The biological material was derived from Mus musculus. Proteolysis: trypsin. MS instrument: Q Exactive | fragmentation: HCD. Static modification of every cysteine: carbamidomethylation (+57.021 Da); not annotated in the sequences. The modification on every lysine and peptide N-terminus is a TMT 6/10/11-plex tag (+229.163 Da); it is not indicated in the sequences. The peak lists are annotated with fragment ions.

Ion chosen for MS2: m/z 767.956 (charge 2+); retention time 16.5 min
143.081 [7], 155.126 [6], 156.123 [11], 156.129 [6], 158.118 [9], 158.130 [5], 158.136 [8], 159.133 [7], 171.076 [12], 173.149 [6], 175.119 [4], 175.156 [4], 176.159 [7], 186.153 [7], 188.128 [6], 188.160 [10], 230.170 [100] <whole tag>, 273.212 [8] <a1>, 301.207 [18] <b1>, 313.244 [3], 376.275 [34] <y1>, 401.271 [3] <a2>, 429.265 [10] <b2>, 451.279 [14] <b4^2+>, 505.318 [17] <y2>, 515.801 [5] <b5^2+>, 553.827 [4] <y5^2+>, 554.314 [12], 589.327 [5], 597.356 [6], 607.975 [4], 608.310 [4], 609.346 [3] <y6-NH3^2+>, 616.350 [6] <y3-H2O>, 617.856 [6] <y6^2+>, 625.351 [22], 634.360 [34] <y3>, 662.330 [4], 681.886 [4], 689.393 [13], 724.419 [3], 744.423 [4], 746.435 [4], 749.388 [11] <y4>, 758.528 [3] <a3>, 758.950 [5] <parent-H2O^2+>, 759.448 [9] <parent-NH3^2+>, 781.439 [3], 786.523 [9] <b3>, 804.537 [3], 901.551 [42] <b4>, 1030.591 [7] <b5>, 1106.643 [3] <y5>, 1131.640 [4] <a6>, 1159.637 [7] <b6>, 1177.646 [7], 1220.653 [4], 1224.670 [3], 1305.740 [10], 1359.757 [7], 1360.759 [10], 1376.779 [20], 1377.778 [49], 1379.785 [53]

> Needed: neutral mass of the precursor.
1533.897 Da = 2 × (m/z − 1.00728).

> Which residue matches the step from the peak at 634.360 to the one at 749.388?
A residue mass of 115.027, that of aspartate (D), matches the observed gap of 115.028.

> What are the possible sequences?
AQKDEEK
Confidence in the match: 99%
Competing matches: none close

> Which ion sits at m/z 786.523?
Peak at m/z 786.523, assigned b3: the first 3 residues (AQK), charge 1+.

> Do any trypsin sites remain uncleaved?
1 missed, following K3.